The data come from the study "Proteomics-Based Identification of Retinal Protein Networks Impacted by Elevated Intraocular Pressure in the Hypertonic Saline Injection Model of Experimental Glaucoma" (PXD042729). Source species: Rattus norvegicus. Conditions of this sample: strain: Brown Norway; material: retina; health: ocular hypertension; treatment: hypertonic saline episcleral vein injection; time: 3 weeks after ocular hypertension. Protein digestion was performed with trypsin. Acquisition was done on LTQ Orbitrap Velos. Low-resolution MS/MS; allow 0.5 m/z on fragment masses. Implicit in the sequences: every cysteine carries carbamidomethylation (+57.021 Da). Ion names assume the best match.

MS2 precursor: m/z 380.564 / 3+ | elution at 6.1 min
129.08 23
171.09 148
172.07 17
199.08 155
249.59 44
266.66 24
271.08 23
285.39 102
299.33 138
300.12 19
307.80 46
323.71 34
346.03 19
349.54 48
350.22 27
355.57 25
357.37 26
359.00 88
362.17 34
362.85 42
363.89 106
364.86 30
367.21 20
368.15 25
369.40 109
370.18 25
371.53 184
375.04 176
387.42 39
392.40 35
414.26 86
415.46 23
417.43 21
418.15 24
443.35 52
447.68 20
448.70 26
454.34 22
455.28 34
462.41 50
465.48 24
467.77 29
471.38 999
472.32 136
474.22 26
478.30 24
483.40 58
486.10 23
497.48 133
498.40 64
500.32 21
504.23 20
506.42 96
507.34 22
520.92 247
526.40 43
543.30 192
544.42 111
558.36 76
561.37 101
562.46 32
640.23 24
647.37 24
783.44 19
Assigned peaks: 357.37 y3 +PLK, 414.26 y4 +G, 543.30 y5 +E, 307.80 y6²⁺ +A, 471.38 y9²⁺ +KQA, 520.92 y10²⁺ +V, 199.08 b2 +VV, 455.28 b4 +KQ, 526.40 b5 +A, 363.89 b7²⁺ +AE, 783.44 b8 +G, 392.40 b8²⁺, 497.48 b10²⁺ +PL, 171.09 a2, 299.33 b6²⁺ or a3, 415.46 y4 M+1
Candidate: VVKQAAEGPLK (0.99)
PTMs: none
Molecular formula: C51H90N14O15
Monoisotopic mass: 1138.6710 Da
Explained intensity: 51%
Bond coverage: 8 of 10
Observed mass: 1138.670 Da